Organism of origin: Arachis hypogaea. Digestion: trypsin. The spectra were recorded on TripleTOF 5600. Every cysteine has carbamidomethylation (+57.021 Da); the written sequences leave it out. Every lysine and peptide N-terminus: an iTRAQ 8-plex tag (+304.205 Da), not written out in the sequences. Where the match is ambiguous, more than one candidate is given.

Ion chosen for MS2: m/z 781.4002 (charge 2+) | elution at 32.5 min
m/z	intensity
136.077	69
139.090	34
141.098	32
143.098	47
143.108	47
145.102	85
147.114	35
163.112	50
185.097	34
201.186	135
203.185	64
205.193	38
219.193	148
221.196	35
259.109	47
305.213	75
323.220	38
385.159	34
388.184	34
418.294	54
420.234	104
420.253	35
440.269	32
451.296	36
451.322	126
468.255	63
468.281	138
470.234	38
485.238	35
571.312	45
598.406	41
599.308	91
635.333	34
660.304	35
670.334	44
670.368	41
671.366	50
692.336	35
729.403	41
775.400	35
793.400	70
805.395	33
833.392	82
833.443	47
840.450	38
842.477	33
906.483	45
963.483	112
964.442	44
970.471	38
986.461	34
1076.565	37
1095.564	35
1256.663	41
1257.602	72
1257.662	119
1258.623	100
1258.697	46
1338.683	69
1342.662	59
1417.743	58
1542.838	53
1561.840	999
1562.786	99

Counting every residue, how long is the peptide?
Residues: 7.

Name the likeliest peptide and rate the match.
YMAYMFK [99%]

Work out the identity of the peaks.
136.077: imm Y; 305.213: intact tag; 440.269: a1; 451.322: y1; 468.281: b1; 571.312: a2; 598.406: y2; 599.308: b2; 670.368: b3; 729.403: y3; 833.392: b4; 964.442: b5; 1561.840: parent

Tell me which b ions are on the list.
b1, b2, b3, b4 and b5.